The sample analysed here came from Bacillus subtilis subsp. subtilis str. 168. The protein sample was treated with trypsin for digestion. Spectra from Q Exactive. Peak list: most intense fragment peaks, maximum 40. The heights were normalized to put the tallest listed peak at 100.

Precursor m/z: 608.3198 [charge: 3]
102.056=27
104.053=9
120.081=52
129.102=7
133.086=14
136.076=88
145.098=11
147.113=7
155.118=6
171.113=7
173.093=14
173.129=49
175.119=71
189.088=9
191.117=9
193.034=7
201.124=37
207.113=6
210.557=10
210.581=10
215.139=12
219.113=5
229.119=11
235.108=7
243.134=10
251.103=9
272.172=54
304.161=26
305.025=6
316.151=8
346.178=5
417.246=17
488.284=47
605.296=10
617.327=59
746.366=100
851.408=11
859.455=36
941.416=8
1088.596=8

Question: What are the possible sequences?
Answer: LSYATSLDLLEEAIER
Confidence: high, 99%
Other contenders: none in contention

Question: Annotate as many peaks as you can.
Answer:
mz,ion
102.056,Imm-E
136.076,Imm-Y
145.098,int. AT-CO
173.093,int. AT
173.129,a2
175.119,y1
189.088,int. TS
201.124,b2
207.113,int. YA-CO
215.139,int. LE-CO
229.119,int. LD
235.108,int. YA
243.134,int. LE
251.103,int. SY
304.161,y2
316.151,int. SLD
346.178,b3-H2O
417.246,y3
488.284,y4
605.296,b6-H2O
617.327,y5
746.366,y6
851.408,b8
859.455,y7

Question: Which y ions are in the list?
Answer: y1, y2, y3, y4, y5, y6 and y7.

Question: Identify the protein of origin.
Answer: Aspartate aminotransferase (aspB, P53001), residues 369 to 384.